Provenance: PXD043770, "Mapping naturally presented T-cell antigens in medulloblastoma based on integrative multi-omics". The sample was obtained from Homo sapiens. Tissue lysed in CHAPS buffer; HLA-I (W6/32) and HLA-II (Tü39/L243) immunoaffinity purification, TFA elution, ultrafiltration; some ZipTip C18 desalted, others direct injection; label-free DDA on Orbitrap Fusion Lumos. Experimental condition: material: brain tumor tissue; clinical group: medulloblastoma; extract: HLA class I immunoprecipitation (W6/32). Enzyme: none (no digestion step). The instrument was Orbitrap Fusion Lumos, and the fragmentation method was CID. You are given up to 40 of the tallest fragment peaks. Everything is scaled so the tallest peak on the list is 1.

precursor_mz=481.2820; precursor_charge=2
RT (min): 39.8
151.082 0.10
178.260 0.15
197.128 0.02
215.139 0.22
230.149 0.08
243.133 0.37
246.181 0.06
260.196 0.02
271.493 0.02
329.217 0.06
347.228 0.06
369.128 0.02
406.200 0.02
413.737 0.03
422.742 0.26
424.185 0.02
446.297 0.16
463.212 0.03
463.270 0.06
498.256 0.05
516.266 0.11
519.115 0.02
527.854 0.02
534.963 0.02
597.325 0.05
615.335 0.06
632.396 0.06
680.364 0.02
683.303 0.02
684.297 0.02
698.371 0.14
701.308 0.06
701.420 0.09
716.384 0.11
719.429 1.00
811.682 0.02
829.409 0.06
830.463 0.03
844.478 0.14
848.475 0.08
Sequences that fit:
- IESSVVTKV 99%
Calculated mass: 960.5492 Da | Order not fixed by the main ion series: S4-V5
Labelled peaks:
215.139,a2+
230.149,int(TK)
243.133,b2+
246.181,y2+
329.217,y3-H2O+
347.228,y3+
413.737,b8-H2O++
422.742,b8++
446.297,y4+
498.256,b5-H2O+
516.266,b5+
597.325,b6-H2O+
615.335,b6+
632.396,y6+
698.371,b7-H2O+
701.420,y7-H2O+
716.384,b7+
719.429,y7+
830.463,y8-H2O+
844.478,b8+
848.475,y8+